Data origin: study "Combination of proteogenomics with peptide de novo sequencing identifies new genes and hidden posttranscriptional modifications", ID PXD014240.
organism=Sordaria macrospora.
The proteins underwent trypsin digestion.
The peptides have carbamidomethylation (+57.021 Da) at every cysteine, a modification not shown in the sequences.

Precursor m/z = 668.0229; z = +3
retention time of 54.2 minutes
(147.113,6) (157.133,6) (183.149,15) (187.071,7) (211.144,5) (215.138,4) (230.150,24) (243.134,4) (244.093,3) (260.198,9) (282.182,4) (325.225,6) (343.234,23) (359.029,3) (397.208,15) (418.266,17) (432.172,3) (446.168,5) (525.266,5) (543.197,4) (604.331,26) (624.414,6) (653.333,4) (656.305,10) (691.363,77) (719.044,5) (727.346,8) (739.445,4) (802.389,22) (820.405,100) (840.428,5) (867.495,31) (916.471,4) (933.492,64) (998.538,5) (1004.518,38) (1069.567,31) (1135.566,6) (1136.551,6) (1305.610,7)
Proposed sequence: TKIPIADQMAIESGESALK, probability 99%
Modifications: none; Precursor mass error: +0.8 ppm; Cleavages seen: 13 of 18; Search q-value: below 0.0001; Source protein: Phosphoribosylaminoimidazole carboxylase (SMACR_02914, A0A8S9A0F3); Order not shown by the fragments: T1-K2, P4-A6, G14-E15, S16-A17
Assignments:
147.113 y1
260.198 y2
418.266 y4
604.331 y6
691.363 y7
820.405 y8
933.492 y9
1004.518 y10
1135.566 y11
230.150 b2
343.234 b3
624.414 b6
739.445 b7
867.495 b8
998.538 b9
1069.567 b10
802.389 y8-H2O
916.471 y9-NH3
325.225 b3-H2O
183.149 int. IP-CO
187.071 int. AD
211.144 int. IP
215.138 int. IE-CO
243.134 int. IE
244.093 int. DQ
282.182 int. PIA
397.208 int. PIAD
446.168 int. ADQM
525.266 int. PIADQ
656.305 int. PIADQM